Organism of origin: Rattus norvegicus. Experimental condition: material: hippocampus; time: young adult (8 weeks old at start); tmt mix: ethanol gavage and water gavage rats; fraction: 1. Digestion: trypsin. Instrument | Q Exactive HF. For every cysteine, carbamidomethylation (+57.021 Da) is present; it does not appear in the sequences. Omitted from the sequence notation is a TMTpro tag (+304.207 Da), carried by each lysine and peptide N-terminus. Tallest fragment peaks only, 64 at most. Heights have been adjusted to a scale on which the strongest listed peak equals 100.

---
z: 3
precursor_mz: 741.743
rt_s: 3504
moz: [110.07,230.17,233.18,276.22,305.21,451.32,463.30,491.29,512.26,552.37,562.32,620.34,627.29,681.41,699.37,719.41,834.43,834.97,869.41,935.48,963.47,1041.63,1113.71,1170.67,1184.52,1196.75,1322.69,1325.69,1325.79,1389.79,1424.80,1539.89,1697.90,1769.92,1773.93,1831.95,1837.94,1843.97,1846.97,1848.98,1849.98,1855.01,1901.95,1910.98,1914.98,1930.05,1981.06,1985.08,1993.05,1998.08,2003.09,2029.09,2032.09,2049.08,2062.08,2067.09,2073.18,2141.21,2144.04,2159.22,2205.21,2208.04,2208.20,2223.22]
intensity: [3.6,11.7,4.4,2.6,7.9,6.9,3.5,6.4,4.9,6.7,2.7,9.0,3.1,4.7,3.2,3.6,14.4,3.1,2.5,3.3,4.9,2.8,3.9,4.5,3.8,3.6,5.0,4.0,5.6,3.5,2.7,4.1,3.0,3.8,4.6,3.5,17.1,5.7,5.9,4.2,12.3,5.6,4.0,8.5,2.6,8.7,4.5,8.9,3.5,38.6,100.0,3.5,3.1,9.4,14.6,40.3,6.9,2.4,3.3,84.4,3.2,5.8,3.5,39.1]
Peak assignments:
451.32,y1+
552.37,y2+
681.41,y3+
1113.71,y4+
1389.79,y6+
491.29,b1+
620.34,b2+
719.41,b3+
834.43,b4+
963.47,b5+
1196.75,y5-CH4SO+
1325.79,y6-CH4SO+
1539.89,y8-CH4SO+
463.30,a1+
935.48,a5+
2223.22,parent+
305.21,cleaved tag
Proposed peptide: WEVDEM[+15.9949]KETK (fairly high, 90%)
Modifications: oxidation on M6; Formula: C80[13C]21H162N16[15N]6O30S; Theoretical neutral mass: 2222.2075 Da; Share of listed intensity explained: 21%; Protein match: Calnexin (Canx, P35565); Order not fixed by the main ion series: none